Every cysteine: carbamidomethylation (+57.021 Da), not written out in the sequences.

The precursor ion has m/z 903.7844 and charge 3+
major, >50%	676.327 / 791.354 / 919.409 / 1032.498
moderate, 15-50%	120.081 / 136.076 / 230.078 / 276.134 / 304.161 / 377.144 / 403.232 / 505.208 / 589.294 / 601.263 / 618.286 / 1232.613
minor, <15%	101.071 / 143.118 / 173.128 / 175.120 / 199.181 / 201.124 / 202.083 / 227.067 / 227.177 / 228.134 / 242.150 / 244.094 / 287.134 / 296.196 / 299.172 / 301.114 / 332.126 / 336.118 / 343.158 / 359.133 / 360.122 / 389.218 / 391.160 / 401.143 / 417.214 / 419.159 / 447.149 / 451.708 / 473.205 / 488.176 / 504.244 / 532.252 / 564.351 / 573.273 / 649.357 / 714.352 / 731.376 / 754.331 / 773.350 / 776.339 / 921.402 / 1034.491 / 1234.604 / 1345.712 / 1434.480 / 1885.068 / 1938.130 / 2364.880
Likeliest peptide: NDFQLIGIQDGYLSLLQDSGEVRE
Estimated confidence: 99%
PTMs: none
Chemical formula: C118H185N31O42
Calculated mass: 2708.3293 Da
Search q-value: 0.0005
From protein: Eukaryotic translation initiation factor 5A-1 (Eif5a, P63242)
Location: 87-110
Taxon: Mus musculus
Termini: one end was not made by the enzyme
Stretches of unproven order: N1-D2, G7-Y12, S14-L15, G20-E21, R23-E24
Annotation:
ion	m/z
y_6	676.327
y_7	791.354
y_9	1032.498
y_8	919.409
Imm-Y	136.076
y_3	403.232
Imm-F	120.081
b_5	618.286
b_3	377.144
y_5	589.294
y_2	304.161
y_11	1232.613
b_2	230.078
b_4	505.208
FQ internal	276.134
b_5-NH3	601.263
LI-CO internal	199.181
QL internal	242.150
QD internal	244.094
DGY internal	336.118
LI internal	227.177
FQL internal	389.218
QDG internal	301.114
LS internal	201.124
LS-CO internal	173.128
GIQ internal	299.172
a_2	202.083
y_12	1345.712
Imm-Q	101.071
b_6	731.376
b_6-NH3	714.352
b_4-NH3	488.176
b_3-H2O	359.133
y_7-H2O	773.350
y_2-NH3	287.134
b_3-NH3	360.122
DFQL internal	504.244
DFQ internal	391.160

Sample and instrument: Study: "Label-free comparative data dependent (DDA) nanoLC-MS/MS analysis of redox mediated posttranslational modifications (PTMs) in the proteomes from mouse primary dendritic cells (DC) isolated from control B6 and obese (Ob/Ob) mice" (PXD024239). The sample derives from Mus musculus. Proteolytic enzyme: trypsin. Data were collected on Q Exactive HF.